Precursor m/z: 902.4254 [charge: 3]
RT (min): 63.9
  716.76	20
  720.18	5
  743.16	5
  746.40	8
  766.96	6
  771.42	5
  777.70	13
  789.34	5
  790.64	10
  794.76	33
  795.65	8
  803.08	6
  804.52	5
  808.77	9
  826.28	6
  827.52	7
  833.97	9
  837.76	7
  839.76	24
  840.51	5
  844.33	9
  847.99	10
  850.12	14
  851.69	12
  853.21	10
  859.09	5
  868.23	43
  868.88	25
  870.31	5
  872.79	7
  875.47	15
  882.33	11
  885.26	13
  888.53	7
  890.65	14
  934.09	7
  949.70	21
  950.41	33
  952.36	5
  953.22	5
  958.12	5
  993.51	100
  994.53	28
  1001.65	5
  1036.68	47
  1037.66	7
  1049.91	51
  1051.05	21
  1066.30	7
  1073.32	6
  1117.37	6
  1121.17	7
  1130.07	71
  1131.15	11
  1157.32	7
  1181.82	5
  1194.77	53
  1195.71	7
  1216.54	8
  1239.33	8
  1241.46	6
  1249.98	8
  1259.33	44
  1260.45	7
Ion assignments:
ion	m/z
y7	844.33
y11	1216.54
y13++ +SE	716.76
y15++ +GV	794.76
y16++ +F	868.23
y17++ +Y	950.41
y18++ +S	993.51
y19++ +L	1049.91
y20++ +C(+57.02)	1130.07
y21++ +E	1194.77
y22++ +E	1259.33
b6	720.18
b9 +SYF	1117.37
b7-H2O	789.34
b8-H2O	952.36
Hits:
1. STEEC(+57.02)LSYFGVSETTGLTPDQ(+0.98)VKR (prob. 90%)
Molecular formula: C115H181N29O44S
Error: +0.2 ppm
Intensity explained: 49%
Backbone bonds with an ion: 11 of 23
Measured neutral mass: 2704.254 Da

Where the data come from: enzyme=trypsin. Dissociation method: CID. Fragment masses are of low resolution, good to about 0.5 m/z.